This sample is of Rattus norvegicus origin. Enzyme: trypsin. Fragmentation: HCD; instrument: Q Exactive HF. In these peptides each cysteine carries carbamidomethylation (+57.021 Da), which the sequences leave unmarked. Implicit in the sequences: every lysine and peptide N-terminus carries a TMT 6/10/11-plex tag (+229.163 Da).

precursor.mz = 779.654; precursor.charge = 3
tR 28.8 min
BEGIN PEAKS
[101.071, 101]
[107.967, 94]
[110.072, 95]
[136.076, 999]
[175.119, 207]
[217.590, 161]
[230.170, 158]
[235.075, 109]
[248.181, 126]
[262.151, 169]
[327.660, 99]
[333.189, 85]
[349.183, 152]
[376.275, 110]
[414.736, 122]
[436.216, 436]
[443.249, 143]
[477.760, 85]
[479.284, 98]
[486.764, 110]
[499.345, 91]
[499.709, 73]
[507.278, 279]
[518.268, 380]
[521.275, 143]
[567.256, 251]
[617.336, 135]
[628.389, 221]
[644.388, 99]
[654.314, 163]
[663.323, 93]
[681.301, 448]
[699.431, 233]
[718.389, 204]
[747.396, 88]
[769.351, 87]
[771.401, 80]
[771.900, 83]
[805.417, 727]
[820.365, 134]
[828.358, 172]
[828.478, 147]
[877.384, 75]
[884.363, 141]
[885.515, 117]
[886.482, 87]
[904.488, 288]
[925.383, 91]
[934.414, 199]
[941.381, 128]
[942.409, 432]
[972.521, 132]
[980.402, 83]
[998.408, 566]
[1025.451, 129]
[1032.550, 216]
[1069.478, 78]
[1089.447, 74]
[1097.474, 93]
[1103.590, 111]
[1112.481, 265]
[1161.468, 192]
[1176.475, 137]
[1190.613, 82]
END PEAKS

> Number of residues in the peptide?
Residues: 19.

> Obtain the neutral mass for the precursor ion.
The m/z less the proton mass (1.00728), all multiplied by 3, is 2335.940 Da.

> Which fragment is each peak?
175.119  y1
262.151  y2
349.183  y3
436.216  y4
567.256  y5
681.301  y6
942.409  y8
1089.447  y9
1176.475  y10
507.278  b3
654.314  b4
884.363  b6
941.381  b7
998.408  b8
1161.468  b9
925.383  y8-NH3
1025.451  y9-CH4SO
1112.481  y10-CH4SO
820.365  b6-CH4SO
877.384  b7-CH4SO
934.414  b8-CH4SO
980.402  b8-H2O
1097.474  b9-CH4SO
479.284  a3
235.075  int. SM[Oxidation]
136.076  immonium Y
230.170  intact tag

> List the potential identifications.
GGYM[Oxidation]DDGGYSM[Oxidation]NFNMSSSR, probability 99%

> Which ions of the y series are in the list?
y1, y2, y3, y4, y5, y6, y8, y9 and y10.

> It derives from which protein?
RNA binding motif protein, X-linked-like-1 (Rbmxl1, D4AE41), residues 123 to 141 (other genes whose proteins hold it: 1).

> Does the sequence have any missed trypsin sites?
It has none.

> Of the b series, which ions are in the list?
b3, b4, b6, b7, b8 and b9.